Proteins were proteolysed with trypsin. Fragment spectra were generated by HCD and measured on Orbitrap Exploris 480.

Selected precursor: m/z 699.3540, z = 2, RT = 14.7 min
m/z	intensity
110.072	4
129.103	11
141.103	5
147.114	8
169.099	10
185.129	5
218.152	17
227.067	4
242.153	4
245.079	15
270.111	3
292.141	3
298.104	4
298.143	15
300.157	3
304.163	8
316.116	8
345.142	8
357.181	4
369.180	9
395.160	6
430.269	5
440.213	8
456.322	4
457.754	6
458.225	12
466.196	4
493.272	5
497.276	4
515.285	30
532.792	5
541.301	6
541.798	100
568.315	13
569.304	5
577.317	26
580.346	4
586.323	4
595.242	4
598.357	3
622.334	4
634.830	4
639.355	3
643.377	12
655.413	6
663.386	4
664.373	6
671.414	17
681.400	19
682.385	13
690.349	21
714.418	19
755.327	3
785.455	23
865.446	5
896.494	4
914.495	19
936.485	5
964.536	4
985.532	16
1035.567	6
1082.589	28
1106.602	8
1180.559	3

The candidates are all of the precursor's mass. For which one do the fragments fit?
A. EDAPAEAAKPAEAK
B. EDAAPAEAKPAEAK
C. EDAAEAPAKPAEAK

Best fit: A
For the b and y ions, the match counts are 18 for A, 15 for B and 13 for C.

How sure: 99%
Interpreted peaks: 129.103 is y1-H2O, 141.103 is AP-CO internal, 147.114 is y1, 169.099 is AP internal, 218.152 is y2, 227.067 is b2-H2O, 245.079 is b2, 298.104 is b3-H2O, 298.143 is PAE internal, 316.116 is b3, 369.180 is APAE internal, 395.160 is b4-H2O, 440.213 is PAEAA internal, 457.754 is y9 2+, 466.196 is b5-H2O, 493.272 is y10 2+, 497.276 is y5-H2O, 515.285 is y5, 532.792 is y11-H2O 2+, 541.798 is y11 2+, 568.315 is y12-H2O 2+, 577.317 is y12 2+, 595.242 is b6-H2O, 634.830 is y13 2+, 643.377 is y6, 690.349 is p-H2O 2+, 714.418 is y7, 755.327 is b8, 785.455 is y8, 896.494 is y9-H2O, 914.495 is y9, 985.532 is y10, 1082.589 is y11, 1180.559 is b12